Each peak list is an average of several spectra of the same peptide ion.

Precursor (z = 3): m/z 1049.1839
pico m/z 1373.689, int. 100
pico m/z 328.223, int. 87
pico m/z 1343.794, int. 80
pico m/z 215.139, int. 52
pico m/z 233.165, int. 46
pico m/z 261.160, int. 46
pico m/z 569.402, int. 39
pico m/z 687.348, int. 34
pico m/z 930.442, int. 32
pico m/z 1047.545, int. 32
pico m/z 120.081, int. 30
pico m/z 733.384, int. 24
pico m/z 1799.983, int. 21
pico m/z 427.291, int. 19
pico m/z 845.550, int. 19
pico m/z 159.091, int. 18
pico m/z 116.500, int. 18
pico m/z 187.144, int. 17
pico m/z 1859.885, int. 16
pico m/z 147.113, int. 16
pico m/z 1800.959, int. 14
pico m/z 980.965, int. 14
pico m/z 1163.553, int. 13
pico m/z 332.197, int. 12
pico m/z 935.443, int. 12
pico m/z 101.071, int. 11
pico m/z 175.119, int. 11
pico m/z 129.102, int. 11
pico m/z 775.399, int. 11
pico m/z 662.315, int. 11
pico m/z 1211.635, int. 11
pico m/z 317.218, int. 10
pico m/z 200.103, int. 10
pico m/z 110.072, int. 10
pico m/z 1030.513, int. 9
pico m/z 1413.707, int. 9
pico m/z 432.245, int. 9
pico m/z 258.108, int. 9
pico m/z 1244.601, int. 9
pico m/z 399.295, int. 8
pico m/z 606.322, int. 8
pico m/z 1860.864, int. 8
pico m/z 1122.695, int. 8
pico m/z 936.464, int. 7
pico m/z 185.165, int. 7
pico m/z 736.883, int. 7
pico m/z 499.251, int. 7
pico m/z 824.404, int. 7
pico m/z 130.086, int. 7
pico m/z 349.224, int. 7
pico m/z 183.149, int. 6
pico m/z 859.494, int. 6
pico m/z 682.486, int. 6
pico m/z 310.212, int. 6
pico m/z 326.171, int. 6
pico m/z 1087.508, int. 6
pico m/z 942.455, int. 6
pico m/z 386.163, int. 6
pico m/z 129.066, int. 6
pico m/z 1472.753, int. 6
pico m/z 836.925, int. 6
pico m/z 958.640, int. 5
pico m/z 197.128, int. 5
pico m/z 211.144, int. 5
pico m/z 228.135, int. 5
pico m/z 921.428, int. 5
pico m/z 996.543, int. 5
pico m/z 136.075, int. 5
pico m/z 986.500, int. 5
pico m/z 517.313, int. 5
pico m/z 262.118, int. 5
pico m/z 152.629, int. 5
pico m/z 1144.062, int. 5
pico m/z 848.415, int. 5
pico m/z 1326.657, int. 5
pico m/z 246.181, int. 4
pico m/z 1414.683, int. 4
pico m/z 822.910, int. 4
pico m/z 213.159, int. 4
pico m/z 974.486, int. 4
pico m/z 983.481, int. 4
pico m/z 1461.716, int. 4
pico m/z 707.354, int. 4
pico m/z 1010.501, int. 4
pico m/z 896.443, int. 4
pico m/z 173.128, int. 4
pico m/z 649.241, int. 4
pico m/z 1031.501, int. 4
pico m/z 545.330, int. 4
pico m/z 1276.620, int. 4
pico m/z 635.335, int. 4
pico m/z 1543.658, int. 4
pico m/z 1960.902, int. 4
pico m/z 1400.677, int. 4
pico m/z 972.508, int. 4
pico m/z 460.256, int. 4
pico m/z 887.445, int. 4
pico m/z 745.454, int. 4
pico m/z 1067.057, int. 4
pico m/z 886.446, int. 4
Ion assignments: 930.442 is y18++ | 120.081 is imm F | 1859.885 is y18+ | 147.113 is y1+ | 980.965 is y19++ | 129.102 is y1-H2O+ | 1211.635 is y12+ | 317.218 is y3+ | 110.072 is imm H | 1030.513 is y20++ | 1413.707 is y14+ | 432.245 is y4+ | 606.322 is y12++ | 1860.864 is y18+ iso1 | 824.404 is y16++ | 130.086 is y1-NH3+ | 859.494 is y8+ | 1087.508 is y21++ | 921.428 is y18-H2O++ | 996.543 is y9+ | 1326.657 is y13+ | 246.181 is y2+ | 974.486 is y28+++ | 707.354 is y14++ | 649.241 is int. PDSFSD | 545.330 is y5+ | 635.335 is b12-NH3++ | 1960.902 is y19+ | 972.508 is b9+ | 745.454 is y7+
Peptide candidates: {"SHPHVMGILNVTPDSFSDGGTHNSLLDAVK": "80%", "SHPHVMGILNVTPDSFSDGGTHNSLIDAVK": "15%"}

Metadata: The sample was sourced from Escherichia coli. Precursor fragmentation: HCD.